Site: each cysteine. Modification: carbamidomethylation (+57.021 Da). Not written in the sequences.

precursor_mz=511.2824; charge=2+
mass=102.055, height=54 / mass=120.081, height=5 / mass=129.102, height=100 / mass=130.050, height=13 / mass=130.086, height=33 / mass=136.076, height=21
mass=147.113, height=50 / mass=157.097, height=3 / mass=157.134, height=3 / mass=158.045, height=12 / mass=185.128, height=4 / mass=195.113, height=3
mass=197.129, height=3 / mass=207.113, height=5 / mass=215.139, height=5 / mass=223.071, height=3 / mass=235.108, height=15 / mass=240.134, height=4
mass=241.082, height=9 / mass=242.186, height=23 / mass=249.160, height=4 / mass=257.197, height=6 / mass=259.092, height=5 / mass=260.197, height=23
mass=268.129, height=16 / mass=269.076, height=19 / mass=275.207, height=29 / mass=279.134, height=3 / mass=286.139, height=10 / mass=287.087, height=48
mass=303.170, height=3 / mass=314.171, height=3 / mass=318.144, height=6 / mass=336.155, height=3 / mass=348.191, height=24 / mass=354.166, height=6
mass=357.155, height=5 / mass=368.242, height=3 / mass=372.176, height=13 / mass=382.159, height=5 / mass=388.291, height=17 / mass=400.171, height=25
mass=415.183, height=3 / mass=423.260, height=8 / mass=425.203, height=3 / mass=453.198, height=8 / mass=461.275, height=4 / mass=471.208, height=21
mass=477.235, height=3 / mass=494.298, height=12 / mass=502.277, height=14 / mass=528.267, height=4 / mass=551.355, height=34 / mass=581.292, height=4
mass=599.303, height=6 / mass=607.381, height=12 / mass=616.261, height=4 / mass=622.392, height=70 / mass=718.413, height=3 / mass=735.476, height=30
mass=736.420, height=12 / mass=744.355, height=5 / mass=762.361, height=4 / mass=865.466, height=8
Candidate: [Formyl]-EELAYLKK
Estimated confidence: 0.80
Annotated peaks:
mass=102.055, height=54 [Imm-E] / mass=120.081, height=5 [?] / mass=129.102, height=100 [y(1)-H2O] / mass=130.050, height=13 [a(1)] / mass=130.086, height=33 [y(1)-NH3] / mass=136.076, height=21 [Imm-Y]
mass=147.113, height=50 [y(1)] / mass=157.097, height=3 [?] / mass=157.134, height=3 [internal LA-CO] / mass=158.045, height=12 [b(1)] / mass=185.128, height=4 [internal LA] / mass=195.113, height=3 [?]
mass=197.129, height=3 [?] / mass=207.113, height=5 [internal AY-CO] / mass=215.139, height=5 [?] / mass=223.071, height=3 [?] / mass=235.108, height=15 [internal AY] / mass=240.134, height=4 [?]
mass=241.082, height=9 [?] / mass=242.186, height=23 [internal LK] / mass=249.160, height=4 [?] / mass=257.197, height=6 [y(2)-H2O] / mass=259.092, height=5 [a(2)] / mass=260.197, height=23 [?]
mass=268.129, height=16 [?] / mass=269.076, height=19 [b(2)-H2O] / mass=275.207, height=29 [y(2)] / mass=279.134, height=3 [?] / mass=286.139, height=10 [?] / mass=287.087, height=48 [b(2)]
mass=303.170, height=3 [?] / mass=314.171, height=3 [internal ELA] / mass=318.144, height=6 [?] / mass=336.155, height=3 [?] / mass=348.191, height=24 [internal LAY] / mass=354.166, height=6 [?]
mass=357.155, height=5 [?] / mass=368.242, height=3 [y(6)++] / mass=372.176, height=13 [a(3)] / mass=382.159, height=5 [b(3)-H2O] / mass=388.291, height=17 [y(3)] / mass=400.171, height=25 [b(3)]
mass=415.183, height=3 [?] / mass=423.260, height=8 [?] / mass=425.203, height=3 [?] / mass=453.198, height=8 [b(4)-H2O] / mass=461.275, height=4 [internal LAYL] / mass=471.208, height=21 [b(4)]
mass=477.235, height=3 [internal ELAY] / mass=494.298, height=12 [?] / mass=502.277, height=14 [prec-H2O++] / mass=528.267, height=4 [?] / mass=551.355, height=34 [y(4)] / mass=581.292, height=4 [?]
mass=599.303, height=6 [?] / mass=607.381, height=12 [?] / mass=616.261, height=4 [b(5)-H2O] / mass=622.392, height=70 [y(5)] / mass=718.413, height=3 [?] / mass=735.476, height=30 [y(6)]
mass=736.420, height=12 [?] / mass=744.355, height=5 [?] / mass=762.361, height=4 [?] / mass=865.466, height=8 [?]

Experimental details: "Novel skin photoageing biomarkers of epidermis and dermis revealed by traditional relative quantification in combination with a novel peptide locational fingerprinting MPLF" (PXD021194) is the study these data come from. In terms of species, the sample is from Homo sapiens. The study asks how chronic sun exposure (photoageing) changes the proteome of human skin epidermis and dermis. Full-thickness biopsies from photoexposed forearm and photoprotected buttock of aged healthy volunteers were separated into epidermis and dermis. The samples were analysed by label-free proteomics using MS1 abundance and peptide location fingerprinting. Recorded for this sample: material: skin epidermis. Peptides were produced with trypsin as the protease. Mass spectrometer: Q Exactive. Fragmentation method: HCD.